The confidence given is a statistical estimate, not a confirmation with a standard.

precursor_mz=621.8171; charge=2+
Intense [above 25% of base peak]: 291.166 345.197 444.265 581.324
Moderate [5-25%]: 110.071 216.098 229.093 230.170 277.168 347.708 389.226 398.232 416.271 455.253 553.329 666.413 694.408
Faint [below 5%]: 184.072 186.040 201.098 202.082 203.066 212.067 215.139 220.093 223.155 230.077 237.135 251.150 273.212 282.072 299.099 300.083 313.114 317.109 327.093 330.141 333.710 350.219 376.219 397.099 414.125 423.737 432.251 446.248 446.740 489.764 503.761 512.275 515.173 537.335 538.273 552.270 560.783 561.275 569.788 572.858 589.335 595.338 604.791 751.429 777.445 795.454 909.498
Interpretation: (+229.16)-DVHITNNNS
ID confidence: 99%
Lower-ranked matches: none close
Mods: a TMT 6/10/11-plex tag on the N-terminus; Formula: C48[13C]4H84N15[15N]O19; Mass error: -0.5 ppm; Matched intensity: 76%; Backbone bonds with an ion: 7 of 8; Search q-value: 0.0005; From protein: DNA-directed RNA polymerase II subunit RPB4, putative (PF3D7_1404000, Q8IM54); Neutral mass: 1241.620 Da
Labelled peaks:
immonium H	110.071
int. NN-CO	201.098
y2-H2O	202.082
y2-NH3	203.066
int. IT	215.139
int. TN	216.098
y2	220.093
int. HI-CO	223.155
int. NN	229.093
tag ion	230.170
int. VH	237.135
int. HI	251.150
y3-NH3	317.109
int. TNN	330.141
b1	345.197
b4^2	347.708
int. VHI	350.219
b5-H2O^2	389.226
b5^2	398.232
a2	416.271
b2	444.265
b6-H2O^2	446.248
b6-NH3^2	446.740
b6^2	455.253
b7-NH3^2	503.761
b7^2	512.275
a3	553.329
b8-NH3^2	560.783
b3	581.324
a4	666.413
b4	694.408
b5-H2O	777.445
b5	795.454
b6	909.498

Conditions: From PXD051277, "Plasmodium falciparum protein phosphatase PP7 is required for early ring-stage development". The sample is from Plasmodium falciparum 3D7. Recorded for this sample: strain: 3D7 DiCre PP7-HA:loxP; material: schizonts (saponin-lysed parasite pellet); medium: RPMI 1640 with Albumax II in human erythrocytes; extract: SMOAC phosphopeptide enrichment, basic reversed-phase fractionation; tmt channels: vehicle (DMSO) vs rapamycin-induced PP7 disruption, 5 each; fraction: fraction 4. The digesting enzyme was trypsin. Acquired on Orbitrap Eclipse with HCD.